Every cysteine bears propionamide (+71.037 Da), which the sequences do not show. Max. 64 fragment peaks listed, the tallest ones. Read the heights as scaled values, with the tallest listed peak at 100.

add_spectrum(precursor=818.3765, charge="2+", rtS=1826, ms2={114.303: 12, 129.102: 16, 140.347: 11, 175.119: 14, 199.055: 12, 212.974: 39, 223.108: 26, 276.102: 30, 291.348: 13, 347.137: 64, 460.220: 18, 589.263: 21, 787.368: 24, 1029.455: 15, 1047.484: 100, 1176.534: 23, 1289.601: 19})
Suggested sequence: M(+15.99)QALEPYPANENSR (90%)
Elemental formula: C68H106N20O25S | Precursor error: +1.6 ppm | Matched intensity: 68% | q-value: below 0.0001 | Protein: mRNA cap guanine-N(7) methyltransferase (RNMT, A6H761) | Position in protein: 416-429 | Species: Bos taurus | Observed mass: 1634.738 Da | Residues whose order the peaks leave open: M1-Q2, P6-Y7, P8-S13
Assigned peaks: 1047.484 y9, 347.137 b3, 276.102 b2, 787.368 y7, 1176.534 y10, 589.263 b5, 1289.601 y11, 460.220 b4, 175.119 y1

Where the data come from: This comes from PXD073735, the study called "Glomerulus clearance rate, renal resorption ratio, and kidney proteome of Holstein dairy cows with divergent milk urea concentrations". The origin of the sample is Bos taurus. Conditions of this sample: strain: German Holstein; material: kidney cortex and medulla; medium: total mixed ration, 15% crude protein. For digestion, trypsin was used. Which instrument? Q Exactive HF.